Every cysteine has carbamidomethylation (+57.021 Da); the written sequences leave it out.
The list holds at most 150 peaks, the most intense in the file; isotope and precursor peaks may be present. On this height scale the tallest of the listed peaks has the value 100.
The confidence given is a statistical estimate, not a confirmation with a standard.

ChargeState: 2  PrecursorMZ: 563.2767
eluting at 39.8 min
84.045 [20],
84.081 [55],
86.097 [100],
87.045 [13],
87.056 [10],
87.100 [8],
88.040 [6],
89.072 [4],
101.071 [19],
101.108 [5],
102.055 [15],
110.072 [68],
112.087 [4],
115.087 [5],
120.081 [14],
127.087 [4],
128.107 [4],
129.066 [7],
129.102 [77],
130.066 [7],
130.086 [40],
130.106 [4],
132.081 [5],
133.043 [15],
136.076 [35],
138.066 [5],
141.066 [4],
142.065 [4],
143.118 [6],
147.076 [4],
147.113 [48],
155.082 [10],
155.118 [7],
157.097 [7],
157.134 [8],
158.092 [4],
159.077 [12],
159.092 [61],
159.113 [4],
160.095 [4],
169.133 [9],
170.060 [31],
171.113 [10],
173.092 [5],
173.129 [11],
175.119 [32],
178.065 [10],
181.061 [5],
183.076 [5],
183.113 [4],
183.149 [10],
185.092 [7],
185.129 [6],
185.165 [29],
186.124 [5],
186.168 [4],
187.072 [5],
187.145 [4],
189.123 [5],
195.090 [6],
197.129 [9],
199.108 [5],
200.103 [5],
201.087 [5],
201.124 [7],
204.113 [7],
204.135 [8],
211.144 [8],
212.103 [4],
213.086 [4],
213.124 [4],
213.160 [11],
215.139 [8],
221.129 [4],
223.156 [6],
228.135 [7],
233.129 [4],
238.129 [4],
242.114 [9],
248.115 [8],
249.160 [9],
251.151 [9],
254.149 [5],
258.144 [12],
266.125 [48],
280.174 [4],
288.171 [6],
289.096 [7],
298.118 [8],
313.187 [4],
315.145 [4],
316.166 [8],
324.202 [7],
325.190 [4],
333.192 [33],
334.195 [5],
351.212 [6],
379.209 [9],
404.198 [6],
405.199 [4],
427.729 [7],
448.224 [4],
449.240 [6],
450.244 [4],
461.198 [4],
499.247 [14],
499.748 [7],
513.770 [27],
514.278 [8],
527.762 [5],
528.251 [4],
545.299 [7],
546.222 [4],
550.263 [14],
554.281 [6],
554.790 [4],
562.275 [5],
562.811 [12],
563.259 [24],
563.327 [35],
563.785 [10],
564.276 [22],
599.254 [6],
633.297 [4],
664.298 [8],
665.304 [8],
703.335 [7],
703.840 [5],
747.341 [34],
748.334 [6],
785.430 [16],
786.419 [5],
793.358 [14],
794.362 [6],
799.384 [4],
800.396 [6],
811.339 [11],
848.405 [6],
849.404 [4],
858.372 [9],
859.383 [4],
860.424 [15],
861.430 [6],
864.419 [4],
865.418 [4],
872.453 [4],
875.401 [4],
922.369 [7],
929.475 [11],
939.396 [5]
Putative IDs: {"AGHLNANDWK": "99%"}
PTMs: none
Chemical formula: C49H72N16O15
Calculated mass: 1124.5363 Da
Explained intensity: 43%
Bond coverage: 8 of 9
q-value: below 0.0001
Taxon: Homo sapiens
Observed mass: 1124.539 Da
Peak identities: immonium L/I at 86.097, y1-H2O at 129.102, immonium H at 110.072, immonium W at 159.092, immonium K-NH3 at 84.081, y1 at 147.113, b3 at 266.125, y1-NH3 at 130.086, y6 at 747.341, y2 at 333.192, a2 at 101.071, y7 at 860.424, y8++ at 499.247, b8 at 793.358, immonium N at 87.056, b4 at 379.209, y2-NH3 at 316.166, b3-H2O at 248.115, immonium L/I isotope at 87.100, y8++ isotope at 499.748, b2 at 129.066, a4 at 351.212, b8 isotope at 794.362, y7 isotope at 861.430, immonium D at 88.040, y9++ at 527.762, immonium K at 101.108, y2 isotope at 334.195, immonium W isotope at 160.095, y1-H2O isotope at 130.106, y5 at 633.297, y3 at 448.224, a3 at 238.129
Likely interfering peptide: VPGSPTNLANR (2+, m/z 563.31): y1 at 175.119, b2 at 197.129, b3 at 254.149, y7 at 785.430, y8 at 872.453, y9 at 929.475

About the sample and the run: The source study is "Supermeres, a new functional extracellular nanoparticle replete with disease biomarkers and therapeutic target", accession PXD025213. This sample is of Homo sapiens origin. The proteins underwent trypsin digestion. How were the spectra acquired? On Q Exactive Plus, using HCD.